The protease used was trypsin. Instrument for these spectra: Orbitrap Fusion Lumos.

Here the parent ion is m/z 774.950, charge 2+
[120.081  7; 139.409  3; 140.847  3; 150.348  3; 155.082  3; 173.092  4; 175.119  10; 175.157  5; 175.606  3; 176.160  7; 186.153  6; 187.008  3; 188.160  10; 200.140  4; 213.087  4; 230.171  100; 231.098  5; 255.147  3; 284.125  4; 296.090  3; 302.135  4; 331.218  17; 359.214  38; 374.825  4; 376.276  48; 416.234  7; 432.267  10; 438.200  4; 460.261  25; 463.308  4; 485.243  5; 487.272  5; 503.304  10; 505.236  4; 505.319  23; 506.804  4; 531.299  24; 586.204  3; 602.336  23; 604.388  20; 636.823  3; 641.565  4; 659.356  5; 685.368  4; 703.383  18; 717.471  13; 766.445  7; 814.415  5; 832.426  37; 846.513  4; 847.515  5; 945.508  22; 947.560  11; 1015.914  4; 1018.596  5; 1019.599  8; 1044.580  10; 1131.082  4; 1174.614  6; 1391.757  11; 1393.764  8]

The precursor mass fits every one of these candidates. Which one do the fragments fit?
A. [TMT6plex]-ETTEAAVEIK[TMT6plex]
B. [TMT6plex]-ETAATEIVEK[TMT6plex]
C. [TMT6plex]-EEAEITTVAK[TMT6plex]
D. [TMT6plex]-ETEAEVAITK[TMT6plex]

Result: B, [TMT6plex]-ETAATEIVEK[TMT6plex]. b and y ions matched in the spectrum: 5 for A, 15 for B, 2 for C and 3 for D.

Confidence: confident
Peak identities: 230.171 whole tag, 376.276 y1+, 359.214 b1+, 832.426 b6+, 460.261 b2+, 531.299 b3+, 602.336 b4+, 505.319 y2+, 945.508 b7+, 604.388 y3+, 703.383 b5+, 331.218 a1+, 717.471 y4+, 947.560 y6+, 432.267 a2+, 1044.580 b8+, 503.304 a3+, 1018.596 y7+, 814.415 b6-H2O+, 231.098 TE internal, 846.513 y5+, 173.092 TA internal, 302.135 ATE internal, 284.125 ATE-H2O internal, 685.368 b5-H2O+, 213.087 TE-H2O internal, 155.082 TA-H2O internal